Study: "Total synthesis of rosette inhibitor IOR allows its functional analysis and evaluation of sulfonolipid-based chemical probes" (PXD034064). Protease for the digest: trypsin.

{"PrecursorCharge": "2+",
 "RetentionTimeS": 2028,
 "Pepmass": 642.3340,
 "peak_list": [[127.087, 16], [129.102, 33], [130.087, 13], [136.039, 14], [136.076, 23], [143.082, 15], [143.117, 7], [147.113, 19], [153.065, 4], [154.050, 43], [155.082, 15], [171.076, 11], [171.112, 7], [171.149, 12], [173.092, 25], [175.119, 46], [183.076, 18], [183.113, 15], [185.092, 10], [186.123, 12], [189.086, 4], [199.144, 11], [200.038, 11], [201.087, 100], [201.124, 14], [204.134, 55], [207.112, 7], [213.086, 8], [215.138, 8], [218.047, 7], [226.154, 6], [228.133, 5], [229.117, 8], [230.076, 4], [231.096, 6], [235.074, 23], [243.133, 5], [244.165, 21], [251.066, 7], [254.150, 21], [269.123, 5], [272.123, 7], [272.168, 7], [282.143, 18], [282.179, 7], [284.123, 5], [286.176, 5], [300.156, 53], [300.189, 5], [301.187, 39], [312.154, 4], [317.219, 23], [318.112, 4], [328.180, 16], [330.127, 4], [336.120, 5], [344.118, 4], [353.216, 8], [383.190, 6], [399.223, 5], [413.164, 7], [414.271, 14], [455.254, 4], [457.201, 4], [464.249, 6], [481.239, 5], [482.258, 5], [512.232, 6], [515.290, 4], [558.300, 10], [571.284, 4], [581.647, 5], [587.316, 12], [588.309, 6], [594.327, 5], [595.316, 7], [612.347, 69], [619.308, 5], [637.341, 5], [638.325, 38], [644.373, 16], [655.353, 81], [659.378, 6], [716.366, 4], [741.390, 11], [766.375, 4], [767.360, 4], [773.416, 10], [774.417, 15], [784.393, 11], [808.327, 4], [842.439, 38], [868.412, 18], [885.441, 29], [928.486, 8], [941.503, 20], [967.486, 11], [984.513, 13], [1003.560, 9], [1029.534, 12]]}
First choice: EAVVTEPPK[Carbamyl]DR 0.90
Precursor mass error: +1.3 ppm
Matched intensity: 35%
Bonds covered: 7 of 10
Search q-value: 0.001
Source protein: Uncharacterized protein (PTSG_09550, F2ULB6)
Protein's organism: Salpingoeca rosetta
Peak identities: 173.092 a(2) | 175.119 y(1) | 183.076 b(2)-H2O | 201.087 b(2) | 282.143 b(3)-H2O | 282.179 int. VVT-H2O | 300.156 b(3) | 300.189 int. VVT | 328.180 y(5)++ | 399.223 b(4) | 481.239 int. PPK[Carbamyl]D | 482.258 b(5)-H2O | 558.300 y(4) | 637.341 y(5)-H2O | 638.325 y(5)-NH3 | 655.353 y(5) | 784.393 y(6) | 868.412 y(7)-NH3 | 885.441 y(7) | 967.486 y(8)-NH3 | 984.513 y(8)